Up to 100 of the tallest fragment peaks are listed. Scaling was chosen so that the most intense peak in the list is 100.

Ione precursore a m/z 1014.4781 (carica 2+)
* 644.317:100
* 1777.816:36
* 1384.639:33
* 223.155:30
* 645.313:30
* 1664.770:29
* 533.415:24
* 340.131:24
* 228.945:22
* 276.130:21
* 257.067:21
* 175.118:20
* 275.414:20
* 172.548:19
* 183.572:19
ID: HLLSMSSGLVEDDPWADR
Posterior probability: 60%
Measured neutral mass: 2026.942 Da
Fragment annotation:
| m/z | ion |
|---|---|
| 644.317 | y(5) |
| 1777.816 | y(16) |
| 1384.639 | b(13) |
| 223.155 | a(2) |
| 175.118 | y(1) |

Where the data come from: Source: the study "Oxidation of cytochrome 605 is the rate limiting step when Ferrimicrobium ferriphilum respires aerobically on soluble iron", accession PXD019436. Sample organism: Ferrimicrobium acidiphilum DSM 19497. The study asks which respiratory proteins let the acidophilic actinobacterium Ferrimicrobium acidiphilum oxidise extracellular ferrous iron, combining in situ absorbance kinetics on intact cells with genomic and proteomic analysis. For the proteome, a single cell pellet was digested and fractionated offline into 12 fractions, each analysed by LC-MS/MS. The sample: strain: DSM 19497; material: cells. Proteins were digested with trypsin. Which instrument and fragmentation? Orbitrap Fusion and HCD.